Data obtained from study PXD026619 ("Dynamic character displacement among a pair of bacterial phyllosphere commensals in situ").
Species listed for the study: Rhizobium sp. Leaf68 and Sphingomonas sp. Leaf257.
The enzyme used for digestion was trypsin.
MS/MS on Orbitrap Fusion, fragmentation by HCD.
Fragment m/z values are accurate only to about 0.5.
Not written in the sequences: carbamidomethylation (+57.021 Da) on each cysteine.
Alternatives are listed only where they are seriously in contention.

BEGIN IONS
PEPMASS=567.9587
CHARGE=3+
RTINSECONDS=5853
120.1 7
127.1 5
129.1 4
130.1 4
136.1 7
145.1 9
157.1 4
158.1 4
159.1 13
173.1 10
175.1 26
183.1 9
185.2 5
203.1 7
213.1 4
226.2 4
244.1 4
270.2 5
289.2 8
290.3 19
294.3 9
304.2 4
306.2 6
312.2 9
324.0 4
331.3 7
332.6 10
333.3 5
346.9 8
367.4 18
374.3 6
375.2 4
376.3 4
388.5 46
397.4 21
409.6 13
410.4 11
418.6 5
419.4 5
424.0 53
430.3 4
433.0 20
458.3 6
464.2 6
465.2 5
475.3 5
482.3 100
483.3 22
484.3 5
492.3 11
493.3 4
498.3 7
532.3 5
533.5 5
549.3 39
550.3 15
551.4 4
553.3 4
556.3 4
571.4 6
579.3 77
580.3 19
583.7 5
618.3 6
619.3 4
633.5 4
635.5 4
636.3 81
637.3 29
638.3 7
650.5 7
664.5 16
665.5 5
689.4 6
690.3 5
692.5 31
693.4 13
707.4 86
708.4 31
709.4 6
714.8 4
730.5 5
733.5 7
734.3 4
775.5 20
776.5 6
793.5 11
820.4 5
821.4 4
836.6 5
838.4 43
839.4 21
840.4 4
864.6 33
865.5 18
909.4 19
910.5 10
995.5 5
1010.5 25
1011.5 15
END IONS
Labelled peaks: 482.3 is b4 | 707.4 is y6 | 636.3 is y5 | 579.3 is b5 | 424.0 is b8-H2O 2+ | 388.5 is b7-H2O 2+ | 838.4 is y7 | 549.3 is y4 | 864.6 is b8 | 692.5 is b6 | 708.4 is y6 iso1 | 637.3 is y5 iso1 | 175.1 is y1 | 1010.5 is y9 | 483.3 is b4 iso1 | 397.4 is b7 2+ | 839.4 is y7 iso1 | 433.0 is b8 2+ | 775.5 is b7-H2O | 580.3 is b5 iso1 | 290.3 is b5 2+ | 909.4 is y8 | 865.5 is b8 iso1 | 367.4 is b3 | 664.5 is a6 | 1011.5 is y9 iso1 | 550.3 is y4 iso1 | 159.1 is immonium W | 693.4 is b6 iso1 | 492.3 is y3 | 793.5 is b7 | 910.5 is y8 iso1 | 289.2 is y2-NH3 | 498.3 is b9 2+ | 618.3 is y5-H2O | 306.2 is y2 | 776.5 is b7-H2O iso1 | 689.4 is y6-H2O | 995.5 is b9 | 270.2 is b2 | 532.3 is y4-NH3 | 158.1 is y1-NH3 | 157.1 is y1-H2O | 129.1 is a1 | 493.3 is y3 iso1
Peptide candidates: {"RLPDPITAMASGWMR": "99%"}
Modified residues: none | Formula: C74H120N22O20S2 | Monoisotopic mass: 1700.8491 Da | Precursor mass error: +3.1 ppm | Explained intensity: 77% | Order not fixed by the main ion series: R1-L2